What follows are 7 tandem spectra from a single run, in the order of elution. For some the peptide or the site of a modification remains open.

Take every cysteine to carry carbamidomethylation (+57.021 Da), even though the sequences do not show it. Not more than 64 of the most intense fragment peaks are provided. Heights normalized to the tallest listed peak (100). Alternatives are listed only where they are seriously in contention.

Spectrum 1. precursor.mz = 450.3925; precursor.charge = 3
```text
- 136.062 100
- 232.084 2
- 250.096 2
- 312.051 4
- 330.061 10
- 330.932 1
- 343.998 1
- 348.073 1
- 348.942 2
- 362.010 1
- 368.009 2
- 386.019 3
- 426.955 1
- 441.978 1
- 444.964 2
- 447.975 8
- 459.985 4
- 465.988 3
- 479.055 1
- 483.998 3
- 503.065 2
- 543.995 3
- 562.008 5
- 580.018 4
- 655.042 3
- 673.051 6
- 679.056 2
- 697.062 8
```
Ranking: none found

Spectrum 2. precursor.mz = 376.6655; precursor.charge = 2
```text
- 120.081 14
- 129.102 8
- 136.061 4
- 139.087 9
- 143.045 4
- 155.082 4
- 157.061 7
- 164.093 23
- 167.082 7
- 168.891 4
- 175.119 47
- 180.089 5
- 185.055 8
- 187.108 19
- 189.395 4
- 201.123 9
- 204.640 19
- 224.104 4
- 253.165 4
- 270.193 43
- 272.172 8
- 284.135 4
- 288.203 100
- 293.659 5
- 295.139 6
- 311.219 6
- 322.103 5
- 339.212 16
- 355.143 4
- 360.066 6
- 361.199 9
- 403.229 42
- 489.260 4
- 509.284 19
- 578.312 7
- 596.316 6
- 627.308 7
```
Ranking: unidentified

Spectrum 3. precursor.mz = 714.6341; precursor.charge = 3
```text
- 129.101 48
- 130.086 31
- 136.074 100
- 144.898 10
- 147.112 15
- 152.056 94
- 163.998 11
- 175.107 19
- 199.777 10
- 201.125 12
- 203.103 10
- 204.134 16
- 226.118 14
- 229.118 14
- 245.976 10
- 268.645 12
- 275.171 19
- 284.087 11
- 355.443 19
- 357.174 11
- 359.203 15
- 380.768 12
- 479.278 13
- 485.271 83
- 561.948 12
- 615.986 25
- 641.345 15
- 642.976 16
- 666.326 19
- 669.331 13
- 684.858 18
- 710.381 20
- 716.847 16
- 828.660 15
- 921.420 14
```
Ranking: not identified

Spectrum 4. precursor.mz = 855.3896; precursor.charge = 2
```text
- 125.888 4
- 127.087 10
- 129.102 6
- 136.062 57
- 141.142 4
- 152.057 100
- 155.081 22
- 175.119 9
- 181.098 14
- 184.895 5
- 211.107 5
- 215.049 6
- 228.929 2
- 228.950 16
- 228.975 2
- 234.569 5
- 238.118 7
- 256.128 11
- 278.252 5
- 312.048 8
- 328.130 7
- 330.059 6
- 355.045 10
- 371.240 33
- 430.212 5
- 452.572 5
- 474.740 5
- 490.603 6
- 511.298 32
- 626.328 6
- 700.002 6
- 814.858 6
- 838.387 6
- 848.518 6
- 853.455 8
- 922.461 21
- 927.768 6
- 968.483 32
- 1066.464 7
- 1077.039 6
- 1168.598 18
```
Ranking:
- GPTSTSIDNIDGT(+79.97)PVR (50%)
Marked peaks: {"a(2)": 127.09, "b(2)": 155.08, "y(1)": 175.12, "b(3)-H2O": 238.12, "b(3)": 256.13, "y(3)": 371.24, "y(5)-H3PO4": 511.30, "y(6)-H3PO4": 626.33, "y(8)-H3PO4": 853.46, "y(9)": 1066.46, "y(11)-H3PO4": 1168.60}

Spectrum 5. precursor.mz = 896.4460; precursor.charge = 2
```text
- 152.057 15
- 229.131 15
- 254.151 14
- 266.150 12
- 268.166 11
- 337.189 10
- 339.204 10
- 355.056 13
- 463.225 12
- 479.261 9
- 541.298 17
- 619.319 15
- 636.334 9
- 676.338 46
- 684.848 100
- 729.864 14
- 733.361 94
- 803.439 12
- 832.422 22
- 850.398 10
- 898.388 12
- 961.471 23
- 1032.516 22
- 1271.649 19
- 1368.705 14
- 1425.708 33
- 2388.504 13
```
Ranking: unknown

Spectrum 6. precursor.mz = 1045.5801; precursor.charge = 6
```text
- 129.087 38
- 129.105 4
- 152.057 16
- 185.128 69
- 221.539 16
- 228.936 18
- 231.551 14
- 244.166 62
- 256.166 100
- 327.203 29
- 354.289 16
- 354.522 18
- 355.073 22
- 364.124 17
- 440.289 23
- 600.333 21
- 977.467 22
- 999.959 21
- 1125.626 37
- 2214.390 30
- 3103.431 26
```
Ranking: no confident match

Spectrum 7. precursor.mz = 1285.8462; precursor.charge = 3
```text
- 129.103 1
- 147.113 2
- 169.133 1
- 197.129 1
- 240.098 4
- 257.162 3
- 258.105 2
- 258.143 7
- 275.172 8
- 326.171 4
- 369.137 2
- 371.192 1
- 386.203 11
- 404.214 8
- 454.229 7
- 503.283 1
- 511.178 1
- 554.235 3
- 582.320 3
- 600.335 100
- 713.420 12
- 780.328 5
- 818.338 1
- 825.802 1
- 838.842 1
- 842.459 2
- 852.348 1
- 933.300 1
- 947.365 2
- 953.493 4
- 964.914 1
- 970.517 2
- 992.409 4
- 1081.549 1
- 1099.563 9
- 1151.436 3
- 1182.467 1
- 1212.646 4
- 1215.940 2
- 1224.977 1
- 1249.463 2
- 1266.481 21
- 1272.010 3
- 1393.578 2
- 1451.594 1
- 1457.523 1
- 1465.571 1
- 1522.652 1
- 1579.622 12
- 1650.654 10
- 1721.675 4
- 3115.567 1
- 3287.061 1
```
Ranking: no peptide assigned

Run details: The sample was prepared from Homo sapiens. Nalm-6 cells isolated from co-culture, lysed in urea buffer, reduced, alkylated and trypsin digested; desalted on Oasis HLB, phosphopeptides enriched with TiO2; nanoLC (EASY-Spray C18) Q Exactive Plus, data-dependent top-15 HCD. Conditions of this sample: strain: Nalm-6; material: leukaemia cells isolated from co-culture; health: acute lymphoblastic leukaemia; medium: RPMI 1640 with 10% FBS; extract: phosphopeptides (TiO2 enrichment). The proteins were cleaved with trypsin.